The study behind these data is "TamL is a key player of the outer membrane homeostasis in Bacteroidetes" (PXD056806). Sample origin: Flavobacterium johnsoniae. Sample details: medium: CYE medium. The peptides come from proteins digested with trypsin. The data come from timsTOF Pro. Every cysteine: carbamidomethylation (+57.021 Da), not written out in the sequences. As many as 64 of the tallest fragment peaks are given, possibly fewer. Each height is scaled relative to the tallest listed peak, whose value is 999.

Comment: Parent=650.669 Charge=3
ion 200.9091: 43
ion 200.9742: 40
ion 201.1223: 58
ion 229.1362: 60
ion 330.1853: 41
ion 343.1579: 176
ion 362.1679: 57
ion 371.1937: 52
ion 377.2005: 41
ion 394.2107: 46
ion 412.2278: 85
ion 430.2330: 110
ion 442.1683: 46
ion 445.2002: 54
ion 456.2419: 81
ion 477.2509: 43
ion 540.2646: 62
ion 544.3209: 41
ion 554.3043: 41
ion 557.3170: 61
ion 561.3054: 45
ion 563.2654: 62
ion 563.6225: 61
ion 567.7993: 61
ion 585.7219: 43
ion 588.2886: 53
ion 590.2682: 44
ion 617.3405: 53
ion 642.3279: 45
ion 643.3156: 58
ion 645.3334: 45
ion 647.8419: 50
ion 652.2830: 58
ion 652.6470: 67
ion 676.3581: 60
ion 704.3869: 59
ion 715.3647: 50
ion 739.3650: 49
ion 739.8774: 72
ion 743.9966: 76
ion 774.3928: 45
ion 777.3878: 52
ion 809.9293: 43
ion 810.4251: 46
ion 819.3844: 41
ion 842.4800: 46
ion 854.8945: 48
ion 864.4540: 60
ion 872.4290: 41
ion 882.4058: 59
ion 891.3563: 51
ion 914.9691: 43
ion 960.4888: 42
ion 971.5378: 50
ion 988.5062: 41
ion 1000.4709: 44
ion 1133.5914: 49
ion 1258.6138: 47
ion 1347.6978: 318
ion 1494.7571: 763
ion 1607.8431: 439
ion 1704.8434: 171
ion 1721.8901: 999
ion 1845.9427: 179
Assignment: DINLFDVYQGNKLPEGK - 0.90
Elemental formula: C88H136N22O28
Calculated mass: 1948.9894 Da
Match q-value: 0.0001
From protein: Phenylalanine--tRNA ligase beta subunit (pheT, A0A1M5SIL1)
Species: Flavobacterium johnsoniae
Order not shown by the fragments: D1-I2, D6-V7, Y8-Q9, G10-L13, P14-K17
Annotation: y15 at 1721.89; y13 at 1494.76; y14 at 1607.84; y12 at 1347.70; b3 at 343.16; y15-NH3 at 1704.84; y4 at 430.23; b4 at 456.24; a2 at 201.12; y13-NH3^2+ at 739.37; y10 at 1133.59; y8 at 842.48; y9-NH3^2+ at 477.25